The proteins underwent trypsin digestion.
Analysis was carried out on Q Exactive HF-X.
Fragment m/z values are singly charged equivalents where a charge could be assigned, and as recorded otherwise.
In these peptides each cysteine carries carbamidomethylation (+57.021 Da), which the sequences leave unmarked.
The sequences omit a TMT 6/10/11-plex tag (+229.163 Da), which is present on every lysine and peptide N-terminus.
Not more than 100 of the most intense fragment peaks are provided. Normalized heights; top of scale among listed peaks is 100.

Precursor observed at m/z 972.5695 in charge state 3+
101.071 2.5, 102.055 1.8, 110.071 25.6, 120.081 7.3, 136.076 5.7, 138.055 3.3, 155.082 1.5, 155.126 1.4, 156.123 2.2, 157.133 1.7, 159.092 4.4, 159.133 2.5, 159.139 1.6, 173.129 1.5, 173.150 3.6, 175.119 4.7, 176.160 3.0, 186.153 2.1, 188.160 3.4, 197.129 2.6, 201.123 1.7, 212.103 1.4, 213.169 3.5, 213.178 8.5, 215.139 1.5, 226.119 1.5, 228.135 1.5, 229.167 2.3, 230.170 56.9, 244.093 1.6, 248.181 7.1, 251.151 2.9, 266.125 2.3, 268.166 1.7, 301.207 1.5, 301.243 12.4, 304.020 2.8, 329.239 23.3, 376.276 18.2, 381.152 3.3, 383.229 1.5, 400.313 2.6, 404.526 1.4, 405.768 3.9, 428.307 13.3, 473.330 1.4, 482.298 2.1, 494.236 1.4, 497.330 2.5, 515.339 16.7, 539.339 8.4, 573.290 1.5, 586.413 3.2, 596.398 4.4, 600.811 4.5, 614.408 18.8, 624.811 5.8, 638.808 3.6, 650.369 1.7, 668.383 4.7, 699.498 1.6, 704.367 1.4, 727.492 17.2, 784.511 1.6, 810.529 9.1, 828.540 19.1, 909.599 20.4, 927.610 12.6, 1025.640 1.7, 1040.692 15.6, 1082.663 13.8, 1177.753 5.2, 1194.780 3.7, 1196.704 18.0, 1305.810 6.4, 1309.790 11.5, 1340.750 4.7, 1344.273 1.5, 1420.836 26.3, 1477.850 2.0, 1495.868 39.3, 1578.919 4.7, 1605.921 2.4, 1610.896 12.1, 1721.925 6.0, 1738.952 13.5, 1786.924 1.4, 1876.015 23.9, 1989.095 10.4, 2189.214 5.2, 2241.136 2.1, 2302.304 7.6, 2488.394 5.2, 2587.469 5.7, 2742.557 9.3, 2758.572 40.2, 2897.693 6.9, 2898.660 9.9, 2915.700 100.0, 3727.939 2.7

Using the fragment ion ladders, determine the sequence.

The precursor's neutral mass is 2914.687 Da, given m/z 972.5695 and charge 3+.

In the y series, reading runs from the C-terminus and begins at water plus a proton (19.018):
y1 376.276: +357.258 = K(+229.16)
y2 539.339: +163.063 = Y
y3 668.383: +129.044 = E
y4 1025.640: +357.257 = K(+229.16)
y5 1082.663: +57.023 = G
y6 1196.704: +114.041 = N
y7 1309.790: +113.086 = L/I
y8 1495.868: +186.078 = W
y9 1610.896: +115.028 = D
y10 1738.952: +128.056 = Q
y11 1876.015: +137.063 = H
y12 1989.095: +113.080 = L/I
y14 2189.214: +200.119 = tentatively L/I + S, or T + V, order unknown
y15 2302.304: +113.090 = L/I
y(n) 2488.394: +186.090 = tentatively W, or S + V, order unknown
y(n) 2587.469: +99.075 = V
Difference between MH+ and the last y ion: 328.22 = V with the terminal +229.16

b series, read from the N-terminus, beginning at a proton (1.007):
b1 329.239: +328.232 = V with the terminal +229.16
b2 428.307: +99.068 = V
b3 515.339: +87.032 = S
b4 614.408: +99.069 = V
b5 727.492: +113.084 = L/I
b6 828.540: +101.048 = T
b7 927.610: +99.070 = V
b8 1040.692: +113.082 = L/I
b9 1177.753: +137.061 = H
b10 1305.810: +128.057 = Q
b11 1420.836: +115.026 = D

The matching peptide is VVSVLTVLHQDWLNGKEYK; 2914.689 Da is its calculated mass. Caveat: nothing in these steps tells L from I.

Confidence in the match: 99%
Annotated peaks: 101.071: imm Q, 102.055: imm E, 110.071: imm H, 136.076: imm Y, 159.092: imm W, 173.129: int. TV-CO, 197.129: int. LT-H2O, 201.123: int. TV, 215.139: int. LT, 228.135: int. LN, 230.170: whole tag, 244.093: int. QD, 251.151: int. LH, 266.125: int. HQ, 301.243: a1, 329.239: b1, 376.276: y1, 381.152: int. HQD, 400.313: a2, 428.307: b2, 494.236: int. LHQD, 497.330: b3-H2O, 515.339: b3, 539.339: y2, 586.413: a4, 596.398: b4-H2O, 614.408: b4, 650.369: y3-H2O, 668.383: y3, 699.498: a5, 727.492: b5, 810.529: b6-H2O, 828.540: b6, 909.599: b7-H2O, 927.610: b7, 1025.640: y4, 1040.692: b8, 1082.663: y5, 1177.753: b9, 1196.704: y6, 1305.810: b10, 1309.790: y7, 1420.836: b11, 1477.850: y8-H2O, 1495.868: y8, 1610.896: y9, 1721.925: y10-NH3, 1738.952: y10, 1876.015: y11, 1989.095: y12, 2189.214: y14, 2302.304: y15, 2488.394: y17, 2587.469: y18, 2915.700: precursor